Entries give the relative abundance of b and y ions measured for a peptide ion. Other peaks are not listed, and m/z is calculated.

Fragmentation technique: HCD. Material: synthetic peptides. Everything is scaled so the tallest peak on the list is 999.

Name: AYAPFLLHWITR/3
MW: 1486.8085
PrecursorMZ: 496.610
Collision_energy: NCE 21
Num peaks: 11
235.108 310 b_2
306.145 120 b_3
469.782 20 y_7^2
543.316 60 y_8^2
575.330 30 y_4
591.843 819 y_9^2
627.361 999 y_10^2
708.893 80 y_11^2
712.389 30 y_5
825.473 20 y_6
938.557 10 y_7

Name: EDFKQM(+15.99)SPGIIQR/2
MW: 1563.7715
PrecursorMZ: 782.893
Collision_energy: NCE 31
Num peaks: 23
175.119 180 y_1
245.077 280 b_2
303.178 200 y_2
342.214 10 y_6^2
392.145 120 b_3
416.262 310 y_3
520.240 70 b_4
523.277 30 y_9^2
529.346 30 y_4
586.367 90 y_5
587.324 400 y_10^2
648.299 210 b_5
660.858 769 y_11^2
683.420 999 y_6
718.372 90 y_12^2
770.452 829 y_7
795.334 80 b_6
882.366 70 b_7
917.487 569 y_8
1045.546 679 y_9
1149.525 30 b_10
1173.641 60 y_10
1262.609 30 b_11

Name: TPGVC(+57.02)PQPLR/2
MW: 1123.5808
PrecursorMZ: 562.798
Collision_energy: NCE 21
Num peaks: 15
175.119 50 y_1
199.108 190 b_2
256.129 100 b_3
355.198 589 b_4
385.256 150 y_3
385.703 170 y_6^2
463.747 190 y_8^2
512.274 999 y_9^2
515.228 330 b_5
610.367 809 y_5
740.340 120 b_7
770.398 919 y_6
869.466 80 y_7
926.488 430 y_8
950.476 90 b_9

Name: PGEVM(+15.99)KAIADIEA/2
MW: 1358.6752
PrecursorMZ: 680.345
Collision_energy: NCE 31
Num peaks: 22
155.081 100 b_2
219.098 150 y_2
284.124 150 b_3
332.182 60 y_3
365.184 40 b_7^2
383.193 130 b_4
421.726 50 b_8^2
457.244 90 b_9^2
514.758 999 b_10^2
530.228 140 b_5
571.300 230 b_11^2
635.821 120 b_12^2
658.323 100 b_6
729.360 160 b_7
830.462 20 y_8
842.444 170 b_8
913.481 130 b_9
977.497 30 y_9
1028.508 360 b_10
1076.566 20 y_10
1141.592 150 b_11
1262.630 20 y_12

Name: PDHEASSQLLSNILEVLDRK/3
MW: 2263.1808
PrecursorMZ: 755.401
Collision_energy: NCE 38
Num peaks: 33
147.113 120 y_1
275.616 20 b_5^2
303.214 490 y_2
319.132 50 b_6^2
350.146 180 b_3
362.648 60 b_7^2
418.241 100 y_3
426.678 350 b_8^2
436.764 20 y_7^2
479.188 170 b_4
483.220 250 b_9^2
531.325 240 y_4
539.762 60 b_10^2
550.226 240 b_5
550.327 20 y_9^2
583.278 90 b_11^2
593.843 20 y_10^2
630.393 490 y_5
637.258 190 b_6
696.841 60 b_13^2
724.290 170 b_7
759.436 669 y_6
852.348 739 b_8
872.520 999 y_7
965.432 539 b_9
985.604 190 y_8
1078.516 140 b_10
1099.647 210 y_9
1165.548 50 b_11
1186.679 490 y_10
1279.591 70 b_12
1299.763 130 y_11
1412.847 30 y_12

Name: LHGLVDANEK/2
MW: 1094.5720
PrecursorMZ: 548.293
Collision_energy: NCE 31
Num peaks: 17
147.113 190 y_1
251.150 769 b_2
276.155 60 y_2
308.172 150 b_3
390.198 60 y_3
421.256 60 b_4
461.235 180 y_4
491.751 999 y_9^2
576.262 100 y_5
635.351 40 b_6
675.331 130 y_6
706.388 30 b_7
788.415 90 y_7
820.431 30 b_8
845.436 909 y_8
949.474 40 b_9
982.495 20 y_9

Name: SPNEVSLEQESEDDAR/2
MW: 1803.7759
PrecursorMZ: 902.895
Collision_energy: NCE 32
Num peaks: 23
175.119 70 y_1
185.092 140 b_2
246.156 430 y_2
299.135 90 b_3
361.183 140 y_3
428.178 589 b_4
476.210 60 y_4
527.246 210 b_5
596.260 50 y_10^2
605.253 30 y_5
614.278 50 b_6
692.285 190 y_6
727.362 20 b_7
821.327 160 y_7
856.405 20 b_8
859.379 30 y_15^2
949.386 260 y_8
1078.428 420 y_9
1191.512 270 y_10
1278.544 999 y_11
1377.613 310 y_12
1506.655 100 y_13
1620.698 70 y_14